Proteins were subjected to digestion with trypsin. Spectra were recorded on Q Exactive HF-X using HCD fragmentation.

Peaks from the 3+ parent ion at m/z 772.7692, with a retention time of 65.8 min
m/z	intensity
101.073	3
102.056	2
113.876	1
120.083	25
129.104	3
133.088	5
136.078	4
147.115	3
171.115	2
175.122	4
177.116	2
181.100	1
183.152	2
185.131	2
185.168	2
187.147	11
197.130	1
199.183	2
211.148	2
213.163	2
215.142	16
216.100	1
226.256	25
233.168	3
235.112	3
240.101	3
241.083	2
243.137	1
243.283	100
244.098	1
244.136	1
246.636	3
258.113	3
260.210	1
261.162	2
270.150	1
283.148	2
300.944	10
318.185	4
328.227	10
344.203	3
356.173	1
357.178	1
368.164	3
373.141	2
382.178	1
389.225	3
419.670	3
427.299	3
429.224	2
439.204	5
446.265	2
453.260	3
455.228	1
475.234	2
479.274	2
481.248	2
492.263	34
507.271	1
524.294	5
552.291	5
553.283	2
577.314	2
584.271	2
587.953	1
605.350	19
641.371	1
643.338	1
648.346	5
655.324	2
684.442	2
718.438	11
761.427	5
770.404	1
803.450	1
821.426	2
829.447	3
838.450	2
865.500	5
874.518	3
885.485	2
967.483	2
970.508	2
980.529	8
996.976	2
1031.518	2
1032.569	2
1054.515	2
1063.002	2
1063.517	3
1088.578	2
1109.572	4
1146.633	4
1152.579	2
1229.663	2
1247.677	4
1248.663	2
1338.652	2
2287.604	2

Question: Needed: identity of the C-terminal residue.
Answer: Lysine (K).

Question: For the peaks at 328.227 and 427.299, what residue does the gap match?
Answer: They sit 99.072 apart, and that matches valine (V) (residue mass 99.068).

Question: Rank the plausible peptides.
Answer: TLIVVDPM[Oxidation]LATGGSAILAMDALK
Confidence: 99%

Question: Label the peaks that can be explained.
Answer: y1-H2O = 129.104, y1 = 147.115, a2 = 187.147, b2-H2O = 197.130, b2 = 215.142, b3 = 328.227, b4 = 427.299, y4 = 446.265, y5 = 577.314, y6 = 648.346, y7 = 761.427, y17-H2O++ = 829.447, y17++ = 838.450, y8 = 874.518, b8 = 885.485, y12 = 1146.633, y13-H2O = 1229.663, y13 = 1247.677

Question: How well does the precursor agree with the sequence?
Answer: The m/z should be 772.7566 in theory, so the error is +16.3 ppm.

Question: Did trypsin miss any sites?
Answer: None were missed.

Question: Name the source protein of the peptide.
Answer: Uracil phosphoribosyltransferase (upp, A0A2X0SG18, Brochothrix thermosphacta), residues 128 to 150.

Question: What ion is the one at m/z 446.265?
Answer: That's y4 at m/z 446.265, in other words the last 4 residues (DALK), charge 1+.